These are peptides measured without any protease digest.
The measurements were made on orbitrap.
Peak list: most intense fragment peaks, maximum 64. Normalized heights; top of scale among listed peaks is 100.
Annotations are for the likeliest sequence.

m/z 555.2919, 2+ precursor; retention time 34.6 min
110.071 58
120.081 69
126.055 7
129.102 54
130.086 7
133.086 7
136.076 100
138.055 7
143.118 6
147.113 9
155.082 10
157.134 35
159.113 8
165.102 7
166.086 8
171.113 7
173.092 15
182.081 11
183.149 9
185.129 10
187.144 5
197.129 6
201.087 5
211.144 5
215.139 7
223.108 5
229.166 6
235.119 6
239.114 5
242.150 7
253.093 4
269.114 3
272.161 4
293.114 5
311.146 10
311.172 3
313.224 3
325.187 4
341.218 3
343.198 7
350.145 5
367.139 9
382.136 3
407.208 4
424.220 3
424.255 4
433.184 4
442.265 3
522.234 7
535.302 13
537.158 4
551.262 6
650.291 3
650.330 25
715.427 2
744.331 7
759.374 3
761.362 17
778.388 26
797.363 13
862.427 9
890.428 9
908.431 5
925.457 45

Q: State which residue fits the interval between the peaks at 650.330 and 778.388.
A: The match is glutamine (Q): gap 128.058, residue mass 128.059.

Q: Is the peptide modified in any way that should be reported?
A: No modifications to list.

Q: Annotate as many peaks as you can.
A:
imm. F	120.081
y(1)-H2O	129.102
y(1)-NH3	130.086
y(1)	147.113
a(2)	157.134
b(2)	185.129
y(4)	535.302
y(5)	650.330
y(6)-NH3	761.362
y(6)	778.388
y(7)-NH3	908.431
y(7)	925.457

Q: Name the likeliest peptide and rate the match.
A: AIFQDTMRK
How sure: very high